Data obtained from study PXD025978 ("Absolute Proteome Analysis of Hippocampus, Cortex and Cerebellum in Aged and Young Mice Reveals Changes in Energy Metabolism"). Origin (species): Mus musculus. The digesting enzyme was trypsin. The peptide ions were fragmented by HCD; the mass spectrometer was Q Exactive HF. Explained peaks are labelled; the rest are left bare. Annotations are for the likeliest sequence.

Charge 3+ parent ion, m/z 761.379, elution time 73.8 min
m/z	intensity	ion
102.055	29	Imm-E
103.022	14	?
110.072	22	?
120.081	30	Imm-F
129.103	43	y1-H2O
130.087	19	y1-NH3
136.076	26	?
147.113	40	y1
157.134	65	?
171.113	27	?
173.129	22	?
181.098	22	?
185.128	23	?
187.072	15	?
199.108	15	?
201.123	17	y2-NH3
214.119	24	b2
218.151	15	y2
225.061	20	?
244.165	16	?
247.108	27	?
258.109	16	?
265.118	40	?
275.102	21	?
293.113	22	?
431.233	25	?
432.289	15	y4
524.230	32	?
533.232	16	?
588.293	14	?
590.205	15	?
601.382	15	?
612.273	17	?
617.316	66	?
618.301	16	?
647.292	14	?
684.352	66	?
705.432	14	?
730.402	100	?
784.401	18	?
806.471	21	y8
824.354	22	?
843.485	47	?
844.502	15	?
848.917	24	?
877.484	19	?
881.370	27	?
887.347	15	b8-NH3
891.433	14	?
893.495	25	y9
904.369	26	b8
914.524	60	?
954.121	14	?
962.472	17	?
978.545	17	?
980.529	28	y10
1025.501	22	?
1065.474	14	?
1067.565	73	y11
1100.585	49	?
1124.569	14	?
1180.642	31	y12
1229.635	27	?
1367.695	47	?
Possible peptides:
1. VNNEDAFNPTISSSTSSVTIAK (good, 90%)
Modified residues: none; Formula: C96H156N26O38; Theoretical neutral mass: 2281.1074 Da; Explained intensity: 26%; Bond coverage: 10 of 21; Protein match: Epidermal growth factor receptor substrate 15 (Eps15, P42567); Measured neutral mass: 2281.115 Da